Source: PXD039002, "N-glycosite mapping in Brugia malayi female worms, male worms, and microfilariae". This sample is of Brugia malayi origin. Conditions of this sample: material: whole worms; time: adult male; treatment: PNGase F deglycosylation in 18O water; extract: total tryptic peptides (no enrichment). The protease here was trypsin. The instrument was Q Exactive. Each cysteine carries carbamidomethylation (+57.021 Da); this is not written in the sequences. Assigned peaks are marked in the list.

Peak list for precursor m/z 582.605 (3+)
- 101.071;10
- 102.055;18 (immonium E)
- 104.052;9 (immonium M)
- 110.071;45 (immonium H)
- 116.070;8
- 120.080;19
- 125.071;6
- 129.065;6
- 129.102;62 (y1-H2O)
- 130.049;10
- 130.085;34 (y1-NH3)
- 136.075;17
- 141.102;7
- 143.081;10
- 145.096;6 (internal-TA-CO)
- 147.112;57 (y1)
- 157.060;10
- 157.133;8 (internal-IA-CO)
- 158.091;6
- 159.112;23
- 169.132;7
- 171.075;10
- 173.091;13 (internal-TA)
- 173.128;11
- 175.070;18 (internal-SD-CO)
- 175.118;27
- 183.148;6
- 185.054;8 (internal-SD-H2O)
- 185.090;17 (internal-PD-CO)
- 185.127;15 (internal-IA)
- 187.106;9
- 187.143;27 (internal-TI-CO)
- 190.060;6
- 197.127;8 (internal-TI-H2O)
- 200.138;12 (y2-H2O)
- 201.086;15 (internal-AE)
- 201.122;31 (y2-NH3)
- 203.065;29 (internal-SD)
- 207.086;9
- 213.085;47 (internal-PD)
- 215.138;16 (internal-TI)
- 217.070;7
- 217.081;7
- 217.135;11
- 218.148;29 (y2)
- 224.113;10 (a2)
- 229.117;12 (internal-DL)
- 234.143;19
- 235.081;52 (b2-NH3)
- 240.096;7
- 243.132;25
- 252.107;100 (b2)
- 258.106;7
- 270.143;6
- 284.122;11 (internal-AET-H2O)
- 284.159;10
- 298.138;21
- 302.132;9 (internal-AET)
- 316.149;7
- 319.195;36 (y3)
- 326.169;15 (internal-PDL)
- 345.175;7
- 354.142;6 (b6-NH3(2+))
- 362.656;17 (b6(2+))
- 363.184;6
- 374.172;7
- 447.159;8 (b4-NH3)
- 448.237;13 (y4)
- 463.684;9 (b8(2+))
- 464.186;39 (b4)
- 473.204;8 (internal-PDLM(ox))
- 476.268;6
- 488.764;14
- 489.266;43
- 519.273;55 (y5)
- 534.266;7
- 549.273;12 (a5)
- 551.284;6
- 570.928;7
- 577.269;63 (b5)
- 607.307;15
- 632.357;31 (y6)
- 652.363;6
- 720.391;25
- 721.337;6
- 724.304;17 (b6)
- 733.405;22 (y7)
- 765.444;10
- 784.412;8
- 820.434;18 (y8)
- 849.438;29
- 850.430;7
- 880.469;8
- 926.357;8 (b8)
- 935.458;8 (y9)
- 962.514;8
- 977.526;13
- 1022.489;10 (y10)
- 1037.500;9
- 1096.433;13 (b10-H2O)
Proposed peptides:
#1 NHPDLM(ox)SDSTIAETAK 99%
Modified residues: oxidation on M6
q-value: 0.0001
Measured neutral mass: 1744.793 Da
Stretches of unproven order: N1-H2, P3-D4